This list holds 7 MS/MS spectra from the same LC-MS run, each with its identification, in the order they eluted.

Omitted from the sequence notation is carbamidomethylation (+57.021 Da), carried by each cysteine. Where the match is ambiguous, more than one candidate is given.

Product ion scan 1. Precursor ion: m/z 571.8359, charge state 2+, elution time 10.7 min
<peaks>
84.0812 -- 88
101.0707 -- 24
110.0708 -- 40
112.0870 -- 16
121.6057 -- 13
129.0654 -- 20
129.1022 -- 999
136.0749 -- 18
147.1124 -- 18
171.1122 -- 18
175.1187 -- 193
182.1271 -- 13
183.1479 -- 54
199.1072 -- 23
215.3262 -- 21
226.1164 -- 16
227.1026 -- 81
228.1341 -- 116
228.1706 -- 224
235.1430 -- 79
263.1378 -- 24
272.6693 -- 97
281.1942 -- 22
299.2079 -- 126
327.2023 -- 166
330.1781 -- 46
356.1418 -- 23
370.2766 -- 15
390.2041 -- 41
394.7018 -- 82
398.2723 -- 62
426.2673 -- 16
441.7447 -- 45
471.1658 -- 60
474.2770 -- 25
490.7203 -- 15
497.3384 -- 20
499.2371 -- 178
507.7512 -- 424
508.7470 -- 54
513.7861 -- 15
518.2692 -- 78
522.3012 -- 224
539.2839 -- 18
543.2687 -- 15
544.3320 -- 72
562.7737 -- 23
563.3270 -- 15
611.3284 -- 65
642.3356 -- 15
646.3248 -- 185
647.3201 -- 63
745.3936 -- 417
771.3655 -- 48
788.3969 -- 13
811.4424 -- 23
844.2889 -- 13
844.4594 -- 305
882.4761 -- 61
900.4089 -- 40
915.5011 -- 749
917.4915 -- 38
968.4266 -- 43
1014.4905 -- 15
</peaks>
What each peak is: 84.08 = imm. K-NH3 | 101.07 = imm. Q | 112.09 = imm. R-NH3 | 171.11 = internal AV | 175.12 = y1 | 228.13 = internal VQ | 228.17 = b2 | 281.19 = b3-H2O | 299.21 = b3 | 327.20 = internal VVQ | 390.20 = y3 | 398.27 = b4 | 497.34 = b5 | 513.79 = y9-NH3²⁺ | 518.27 = y4 | 522.30 = y9²⁺ | 563.33 = prec-NH3²⁺ | 646.32 = y5 | 745.39 = y6 | 844.46 = y7 | 915.50 = y8
Peptide: VKAVVQQSQR [firm, 99%]
Molecular formula: C48H87N17O15; Precursor error: +0.4 ppm; Backbone bonds with an ion: 8 of 9; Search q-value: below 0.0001; Residues whose order the peaks leave open: S8-Q9

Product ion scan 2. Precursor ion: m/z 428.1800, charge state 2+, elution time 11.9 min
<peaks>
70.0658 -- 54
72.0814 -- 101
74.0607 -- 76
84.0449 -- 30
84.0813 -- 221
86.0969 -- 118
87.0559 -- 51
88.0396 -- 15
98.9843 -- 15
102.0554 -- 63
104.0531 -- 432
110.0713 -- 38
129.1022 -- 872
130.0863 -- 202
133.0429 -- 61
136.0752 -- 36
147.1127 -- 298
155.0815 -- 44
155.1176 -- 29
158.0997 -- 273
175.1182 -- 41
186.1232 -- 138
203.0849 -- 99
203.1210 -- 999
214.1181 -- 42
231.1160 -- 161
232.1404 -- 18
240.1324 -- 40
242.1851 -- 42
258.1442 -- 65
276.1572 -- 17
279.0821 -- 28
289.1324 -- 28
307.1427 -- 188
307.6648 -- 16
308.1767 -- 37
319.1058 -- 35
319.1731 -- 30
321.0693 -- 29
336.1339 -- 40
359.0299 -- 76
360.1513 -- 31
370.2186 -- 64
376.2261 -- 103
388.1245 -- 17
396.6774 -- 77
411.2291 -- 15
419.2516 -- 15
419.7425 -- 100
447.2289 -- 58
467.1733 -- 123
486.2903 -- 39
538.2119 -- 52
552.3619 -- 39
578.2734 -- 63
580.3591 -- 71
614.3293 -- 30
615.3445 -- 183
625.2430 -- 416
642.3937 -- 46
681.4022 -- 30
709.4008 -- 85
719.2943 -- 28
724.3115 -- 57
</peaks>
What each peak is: 72.08 = imm. V | 84.08 = imm. K-NH3 | 104.05 = imm. M | 129.10 = y1-H2O | 130.09 = y1-NH3 | 133.04 = imm. C(cam) | 147.11 = y1 | 203.12 = a2 | 231.12 = b2 | 240.13 = internal VSA-H2O | 258.14 = internal VSA | 289.13 = y2-H2O | 307.14 = y2 | 319.11 = internal SAC | 321.07 = internal CC | 467.17 = y3 | 538.21 = y4 | 625.24 = y5 | 724.31 = y6
Peptide: MVSACCK [firm, 99%]
Molecular formula: C32H58N10O11S3; Precursor error: +0.7 ppm; Backbone bonds with an ion: 6 of 6; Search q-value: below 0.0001; Residues whose order the peaks leave open: none
Looks chimeric with: NVRPLEK [z=2] - 214.12 = b2 | 276.16 = y2 | 370.22 = b3 | 486.29 = y4 | 580.36 = b5 | 642.39 = y5 | 709.40 = b6

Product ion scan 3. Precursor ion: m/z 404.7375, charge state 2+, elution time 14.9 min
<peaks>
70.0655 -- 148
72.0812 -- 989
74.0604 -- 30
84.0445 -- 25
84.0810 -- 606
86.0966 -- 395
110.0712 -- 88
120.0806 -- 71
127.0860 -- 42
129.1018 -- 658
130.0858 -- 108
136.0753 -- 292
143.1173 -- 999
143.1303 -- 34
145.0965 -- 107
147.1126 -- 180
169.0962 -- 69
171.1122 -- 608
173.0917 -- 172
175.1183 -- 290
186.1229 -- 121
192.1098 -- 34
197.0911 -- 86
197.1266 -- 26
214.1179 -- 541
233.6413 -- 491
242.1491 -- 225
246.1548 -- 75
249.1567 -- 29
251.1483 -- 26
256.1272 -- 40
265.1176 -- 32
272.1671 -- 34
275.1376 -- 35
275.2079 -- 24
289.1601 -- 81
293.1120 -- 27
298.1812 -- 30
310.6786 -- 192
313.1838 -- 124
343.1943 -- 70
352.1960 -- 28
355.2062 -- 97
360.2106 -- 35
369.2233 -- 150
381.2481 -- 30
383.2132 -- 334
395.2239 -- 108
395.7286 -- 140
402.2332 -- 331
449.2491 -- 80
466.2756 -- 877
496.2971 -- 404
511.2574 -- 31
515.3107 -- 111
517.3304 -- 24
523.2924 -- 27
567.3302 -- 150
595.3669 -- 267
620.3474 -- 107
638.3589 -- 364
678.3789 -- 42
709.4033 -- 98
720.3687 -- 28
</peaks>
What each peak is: 70.07 = imm. P | 72.08 = imm. V | 74.06 = imm. T | 143.12 = a2 | 145.10 = internal AT-CO | 171.11 = b2 | 173.09 = internal AT | 175.12 = y1 | 233.64 = y4²⁺ | 242.15 = b3 | 272.17 = y2 | 310.68 = y6-H2O²⁺ | 343.19 = b4 | 352.20 = y3-NH3 | 360.21 = y7-H2O²⁺ | 369.22 = y3 | 395.73 = prec-H2O²⁺ | 449.25 = y4-NH3 | 466.28 = y4 | 620.35 = y6-H2O | 638.36 = y6
Peptide: AVATPPPR [firm, 99%]
Molecular formula: C36H61N11O10; Precursor error: +0.2 ppm; Backbone bonds with an ion: 6 of 7; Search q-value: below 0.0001; Residues whose order the peaks leave open: A1-V2

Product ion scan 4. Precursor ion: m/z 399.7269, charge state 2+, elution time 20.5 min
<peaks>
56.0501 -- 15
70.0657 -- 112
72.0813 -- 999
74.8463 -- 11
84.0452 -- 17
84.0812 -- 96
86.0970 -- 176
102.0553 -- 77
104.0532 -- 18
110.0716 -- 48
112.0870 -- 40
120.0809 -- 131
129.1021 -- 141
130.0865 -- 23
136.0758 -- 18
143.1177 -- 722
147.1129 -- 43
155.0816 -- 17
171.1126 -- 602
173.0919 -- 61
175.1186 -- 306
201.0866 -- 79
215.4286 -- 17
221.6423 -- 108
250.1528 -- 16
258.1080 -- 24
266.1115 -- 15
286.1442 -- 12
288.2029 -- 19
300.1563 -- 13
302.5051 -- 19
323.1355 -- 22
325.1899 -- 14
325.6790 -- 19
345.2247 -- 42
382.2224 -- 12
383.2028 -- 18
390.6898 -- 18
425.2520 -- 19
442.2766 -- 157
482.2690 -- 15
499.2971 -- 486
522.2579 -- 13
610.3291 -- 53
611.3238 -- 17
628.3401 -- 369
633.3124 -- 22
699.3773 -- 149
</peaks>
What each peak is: 70.07 = imm. P | 72.08 = imm. V | 84.05 = imm. E-H2O | 86.10 = imm. L/I | 102.06 = imm. E | 112.09 = imm. R-NH3 | 143.12 = a2 | 155.08 = internal GP | 171.11 = b2 | 173.09 = internal AE-CO | 175.12 = y1 | 201.09 = internal AE | 221.64 = y4²⁺ | 250.15 = y5²⁺ | 258.11 = internal AEG | 288.20 = y2 | 300.16 = b3 | 345.22 = y3 | 425.25 = y4-NH3 | 442.28 = y4 | 482.27 = y5-NH3 | 499.30 = y5 | 610.33 = y6-H2O | 628.34 = y6 | 699.38 = y7
Peptide: VAEGPGLR [firm, 99%]
Molecular formula: C34H59N11O11; Precursor error: -0.4 ppm; Backbone bonds with an ion: 7 of 7; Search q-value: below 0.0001; Residues whose order the peaks leave open: none

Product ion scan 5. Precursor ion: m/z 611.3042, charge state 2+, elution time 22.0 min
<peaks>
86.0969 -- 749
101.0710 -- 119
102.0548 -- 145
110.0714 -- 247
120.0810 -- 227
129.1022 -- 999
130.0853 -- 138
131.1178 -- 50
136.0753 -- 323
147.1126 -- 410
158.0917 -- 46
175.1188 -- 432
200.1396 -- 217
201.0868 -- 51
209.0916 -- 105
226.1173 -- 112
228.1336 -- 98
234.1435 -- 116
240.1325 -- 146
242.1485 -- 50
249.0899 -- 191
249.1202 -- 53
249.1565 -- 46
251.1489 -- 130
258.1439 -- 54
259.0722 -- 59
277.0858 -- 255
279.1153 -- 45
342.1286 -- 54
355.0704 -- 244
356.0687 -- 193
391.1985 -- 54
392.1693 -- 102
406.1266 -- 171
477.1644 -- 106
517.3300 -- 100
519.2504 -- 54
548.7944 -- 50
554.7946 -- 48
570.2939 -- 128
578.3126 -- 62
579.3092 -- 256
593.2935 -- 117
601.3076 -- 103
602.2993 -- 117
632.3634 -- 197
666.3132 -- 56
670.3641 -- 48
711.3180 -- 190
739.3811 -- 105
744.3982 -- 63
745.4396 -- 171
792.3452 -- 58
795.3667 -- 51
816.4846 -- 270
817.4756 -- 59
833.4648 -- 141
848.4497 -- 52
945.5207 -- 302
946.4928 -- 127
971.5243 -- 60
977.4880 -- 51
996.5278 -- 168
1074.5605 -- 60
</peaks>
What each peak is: 86.10 = imm. L/I | 102.05 = imm. E | 129.10 = y1-H2O | 130.09 = y1-NH3 | 147.11 = y1 | 249.09 = a2 | 259.07 = b2-H2O | 277.09 = b2 | 342.13 = b3-CH4SO | 406.13 = b3 | 477.16 = b4 | 517.33 = y4 | 579.31 = prec-CH4SO²⁺ | 602.30 = prec-H2O²⁺ | 632.36 = y5 | 745.44 = y6 | 816.48 = y7 | 945.52 = y8 | 1074.56 = y9
Peptide: M[Oxidation]EEAIDEKIK [firm, 99%]
Molecular formula: C51H88N12O20S; Precursor error: -1.6 ppm; Backbone bonds with an ion: 7 of 9; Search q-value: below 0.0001; Residues whose order the peaks leave open: E7-I9

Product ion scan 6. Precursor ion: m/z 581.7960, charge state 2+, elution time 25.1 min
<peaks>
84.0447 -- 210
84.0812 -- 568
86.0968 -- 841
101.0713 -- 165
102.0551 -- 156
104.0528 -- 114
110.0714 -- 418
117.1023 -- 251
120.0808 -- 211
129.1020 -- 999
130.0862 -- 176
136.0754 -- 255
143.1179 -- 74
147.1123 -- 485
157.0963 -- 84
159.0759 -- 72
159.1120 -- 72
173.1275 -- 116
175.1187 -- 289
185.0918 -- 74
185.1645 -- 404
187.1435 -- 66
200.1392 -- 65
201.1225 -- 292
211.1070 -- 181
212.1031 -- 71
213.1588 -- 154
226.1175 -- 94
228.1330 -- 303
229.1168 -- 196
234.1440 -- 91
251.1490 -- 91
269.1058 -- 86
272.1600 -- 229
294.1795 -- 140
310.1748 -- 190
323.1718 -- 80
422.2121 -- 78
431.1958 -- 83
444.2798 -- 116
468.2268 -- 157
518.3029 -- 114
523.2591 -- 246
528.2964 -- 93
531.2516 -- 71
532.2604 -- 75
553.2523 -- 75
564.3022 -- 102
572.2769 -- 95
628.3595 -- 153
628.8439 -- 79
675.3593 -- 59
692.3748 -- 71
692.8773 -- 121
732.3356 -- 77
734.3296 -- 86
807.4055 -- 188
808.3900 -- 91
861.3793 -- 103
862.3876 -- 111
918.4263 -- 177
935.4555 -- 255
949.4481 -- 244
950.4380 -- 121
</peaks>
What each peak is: 84.04 = imm. Q-NH3 | 84.08 = imm. K-NH3 | 101.07 = imm. Q | 120.08 = imm. F | 129.10 = y1-H2O | 130.09 = y1-NH3 | 147.11 = y1 | 200.14 = a2 | 211.11 = b2-NH3 | 228.13 = b2 | 294.18 = y2 | 468.23 = y8²⁺ | 523.26 = y9-H2O²⁺ | 532.26 = y9²⁺ | 692.37 = y6 | 807.41 = y7 | 918.43 = y8-NH3 | 935.46 = y8
Peptide: VQQDQGNVFK [firm, 99%]
Molecular formula: C50H79N15O17; Precursor error: -0.3 ppm; Backbone bonds with an ion: 6 of 9; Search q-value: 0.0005; Residues whose order the peaks leave open: Q5-V8

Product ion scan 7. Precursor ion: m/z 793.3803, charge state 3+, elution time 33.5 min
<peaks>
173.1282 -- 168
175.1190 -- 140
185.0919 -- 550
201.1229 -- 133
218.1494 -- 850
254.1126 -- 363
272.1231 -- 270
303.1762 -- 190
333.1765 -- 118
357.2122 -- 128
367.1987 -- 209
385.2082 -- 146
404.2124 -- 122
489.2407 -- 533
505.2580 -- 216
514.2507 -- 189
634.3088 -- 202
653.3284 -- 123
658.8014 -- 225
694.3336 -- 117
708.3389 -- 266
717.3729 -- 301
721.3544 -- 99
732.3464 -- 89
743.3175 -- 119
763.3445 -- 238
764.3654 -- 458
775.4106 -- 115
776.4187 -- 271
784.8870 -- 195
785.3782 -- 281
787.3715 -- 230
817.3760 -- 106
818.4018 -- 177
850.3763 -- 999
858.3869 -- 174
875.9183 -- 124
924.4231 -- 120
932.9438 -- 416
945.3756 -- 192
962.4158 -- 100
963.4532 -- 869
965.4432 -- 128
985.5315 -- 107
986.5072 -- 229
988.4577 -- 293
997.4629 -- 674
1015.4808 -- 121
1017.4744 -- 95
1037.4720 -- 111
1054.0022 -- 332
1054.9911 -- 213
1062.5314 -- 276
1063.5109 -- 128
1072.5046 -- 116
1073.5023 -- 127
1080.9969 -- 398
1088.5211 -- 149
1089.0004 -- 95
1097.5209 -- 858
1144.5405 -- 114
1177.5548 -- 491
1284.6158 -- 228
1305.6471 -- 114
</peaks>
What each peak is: 185.09 = b2 | 201.12 = y2-NH3 | 218.15 = y2 | 254.11 = b3-H2O | 272.12 = b3 | 333.18 = y3 | 357.21 = a4 | 367.20 = b4-H2O | 385.21 = b4 | 404.21 = y4 | 505.26 = y5 | 514.25 = b5 | 634.31 = y6 | 653.33 = y12²⁺ | 658.80 = b12²⁺ | 708.34 = b13²⁺ | 717.37 = y13²⁺ | 743.32 = b7 | 763.34 = y7 | 764.37 = y21³⁺ | 787.37 = prec-H2O³⁺ | 818.40 = y15²⁺ | 850.38 = y8 | 875.92 = y16²⁺ | 924.42 = y17-NH3²⁺ | 932.94 = y17²⁺ | 945.38 = b9 | 963.45 = y9 | 988.46 = y18-H2O²⁺ | 997.46 = y18²⁺ | 1054.00 = y19²⁺ | 1062.53 = y10 | 1081.00 = b20²⁺ | 1088.52 = y20-H2O²⁺ | 1089.00 = y20-NH3²⁺ | 1097.52 = y20²⁺ | 1177.55 = y11 | 1305.65 = y12
Peptide: SPSLENDSDKKDVLSEETADAK [firm, 99%]
Molecular formula: C97H160N26O43; Precursor error: +2.4 ppm; Backbone bonds with an ion: 19 of 21; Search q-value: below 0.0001; Residues whose order the peaks leave open: S8-D9, A21-K22

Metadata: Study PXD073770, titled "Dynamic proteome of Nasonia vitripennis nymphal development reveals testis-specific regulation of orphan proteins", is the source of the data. organism=Nasonia vitripennis. The digest was prepared with trypsin. MS/MS acquired on Q Exactive HF.